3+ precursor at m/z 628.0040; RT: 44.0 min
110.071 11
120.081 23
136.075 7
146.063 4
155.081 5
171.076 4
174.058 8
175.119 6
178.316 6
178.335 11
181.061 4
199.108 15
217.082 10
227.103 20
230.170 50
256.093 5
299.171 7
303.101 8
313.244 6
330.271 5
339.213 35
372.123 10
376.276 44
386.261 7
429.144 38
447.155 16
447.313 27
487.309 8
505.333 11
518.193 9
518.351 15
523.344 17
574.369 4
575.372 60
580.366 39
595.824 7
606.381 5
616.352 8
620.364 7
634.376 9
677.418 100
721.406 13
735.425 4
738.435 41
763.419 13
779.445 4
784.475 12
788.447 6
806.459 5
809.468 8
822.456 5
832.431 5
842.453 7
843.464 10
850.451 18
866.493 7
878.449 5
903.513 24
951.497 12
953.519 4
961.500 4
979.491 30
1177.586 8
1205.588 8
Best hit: TDFK[TMT6plex]EEPEPGFK[TMT6plex] (0.99)
Modified residues: a TMT 6/10/11-plex tag on K4 and a TMT 6/10/11-plex tag on K12
Calculated mass: 1880.9926 Da
Mass error: -1.3 ppm
Share of listed intensity explained: 57%
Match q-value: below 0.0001
Taxon: Homo sapiens
Assignments:
Imm-F 120.081
PG internal 155.081
EP-28 internal 199.108
b2 217.082
EP internal 227.103
intact tag 230.170
y4^2 339.213
y1 376.276
K[TMT6plex]E internal 487.309
y2-18 505.333
y2 523.344
y3 580.366
K[TMT6plex]EE internal 616.352
DFK[TMT6plex] internal 620.364
FK[TMT6plex]E internal 634.376
y4 677.418
b4 721.406
FK[TMT6plex]EE internal 763.419
y5-18 788.447
y5 806.459
a5 822.456
b5 850.451
y6 903.513
a6 951.497
b6 979.491
a8 1177.586
b8 1205.588

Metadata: The specimen is from Homo sapiens. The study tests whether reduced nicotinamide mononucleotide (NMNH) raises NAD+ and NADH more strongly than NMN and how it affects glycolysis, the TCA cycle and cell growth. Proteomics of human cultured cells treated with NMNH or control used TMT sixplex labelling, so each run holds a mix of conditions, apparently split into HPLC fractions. Recorded for this sample: material: cultured cells. Proteolysis: trypsin. The fragmentation method was HCD, and the measurements were made on Orbitrap Fusion Lumos.